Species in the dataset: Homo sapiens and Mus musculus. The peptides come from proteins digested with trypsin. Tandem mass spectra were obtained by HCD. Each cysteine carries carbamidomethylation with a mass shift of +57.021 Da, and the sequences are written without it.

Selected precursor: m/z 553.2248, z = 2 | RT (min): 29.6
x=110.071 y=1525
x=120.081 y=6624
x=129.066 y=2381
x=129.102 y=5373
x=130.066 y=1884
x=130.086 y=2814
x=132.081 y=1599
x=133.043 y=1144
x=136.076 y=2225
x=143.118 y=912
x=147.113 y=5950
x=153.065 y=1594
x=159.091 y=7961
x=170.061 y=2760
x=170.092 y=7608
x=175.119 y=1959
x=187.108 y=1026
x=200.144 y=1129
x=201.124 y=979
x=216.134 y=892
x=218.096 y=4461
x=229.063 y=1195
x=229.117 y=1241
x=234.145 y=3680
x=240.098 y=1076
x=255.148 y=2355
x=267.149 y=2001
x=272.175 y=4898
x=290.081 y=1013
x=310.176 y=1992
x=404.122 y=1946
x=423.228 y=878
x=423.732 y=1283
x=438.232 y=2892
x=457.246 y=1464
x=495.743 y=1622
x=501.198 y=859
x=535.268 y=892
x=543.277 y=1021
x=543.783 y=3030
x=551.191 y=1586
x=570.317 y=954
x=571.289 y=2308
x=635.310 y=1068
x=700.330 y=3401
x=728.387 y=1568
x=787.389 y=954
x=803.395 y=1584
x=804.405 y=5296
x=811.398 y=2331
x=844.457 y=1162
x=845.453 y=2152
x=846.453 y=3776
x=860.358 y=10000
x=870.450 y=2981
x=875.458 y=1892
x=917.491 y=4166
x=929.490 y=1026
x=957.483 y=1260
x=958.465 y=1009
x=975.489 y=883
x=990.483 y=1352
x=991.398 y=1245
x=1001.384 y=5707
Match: NMCENFYK
Confidence in the match: 99%
PTMs: only the fixed ones
Chemical formula: C47H68N12O15S2
Mass error: -1.6 ppm
Source protein: Synaptojanin-1 (Synj1, Q8CHC4)
Position in protein: 519-526
Organism: Mus musculus
Matched peaks: 147.113 -> y1, 310.176 -> y2, 457.246 -> y3, 571.289 -> y4, 700.330 -> y5, 860.358 -> y6, 991.398 -> y7, 129.102 -> y1-H2O, 130.086 -> y1-NH3, 229.063 -> b2-NH3, 218.096 -> a2, 404.122 -> CEN internal, 551.191 -> CENF internal, 120.081 -> imm. F, 133.043 -> imm. C(cam), 136.076 -> imm. Y